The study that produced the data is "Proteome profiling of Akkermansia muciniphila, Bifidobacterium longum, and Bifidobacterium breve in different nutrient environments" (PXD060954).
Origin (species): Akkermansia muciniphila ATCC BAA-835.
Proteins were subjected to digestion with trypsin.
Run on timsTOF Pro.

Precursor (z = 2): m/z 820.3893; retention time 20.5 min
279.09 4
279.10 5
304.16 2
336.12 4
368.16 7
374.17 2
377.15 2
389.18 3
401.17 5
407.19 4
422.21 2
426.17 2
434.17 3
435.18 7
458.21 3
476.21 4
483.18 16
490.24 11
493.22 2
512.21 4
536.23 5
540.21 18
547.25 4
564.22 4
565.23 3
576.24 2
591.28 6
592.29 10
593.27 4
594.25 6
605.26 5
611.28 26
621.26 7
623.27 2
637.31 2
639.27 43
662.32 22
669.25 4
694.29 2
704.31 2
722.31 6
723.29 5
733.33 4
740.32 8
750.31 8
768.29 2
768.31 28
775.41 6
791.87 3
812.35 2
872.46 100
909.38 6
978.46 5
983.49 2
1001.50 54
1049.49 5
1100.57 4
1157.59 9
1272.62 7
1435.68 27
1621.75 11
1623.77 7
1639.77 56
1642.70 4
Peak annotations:
304.16: y2+
490.24: y3+
591.28: y4+
662.32: y5+
775.41: y6+
872.46: y7+
1001.50: y8+
1100.57: y9+
1157.59: y10+
1272.62: y11+
1435.68: y12+
791.87: y13++
368.16: b3+
483.18: b4+
540.21: b5+
639.27: b6+
768.31: b7+
978.46: b9+
1049.49: b10+
983.49: y8-H2O+
621.26: b6-H2O+
750.31: b7-H2O+
512.21: a5+
611.28: a6+
740.32: a7+
1639.77: prec+
336.12: YDG internal
401.17: DGVE internal
426.17: FYD internal
What it could be:
* GFYDGVEPIATWER | 99%
Mods: none
Chemical formula: C76H106N18O23
Calculated monoisotopic mass: 1638.7678 Da
Cleavages seen: 12 of 13
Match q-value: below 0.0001
Source protein: Peptidase M20 (Amuc_1759, B2UMM1)
Species: Akkermansia muciniphila
Measured neutral mass: 1638.764 Da
Stretches of unproven order: E13-R14
Looks chimeric with: DGNFIWPGYGDNMR, 2+, precursor 821.36. Ions: b4+ 434.17, b5+ 547.25, b6+ 733.33, y8+ 909.38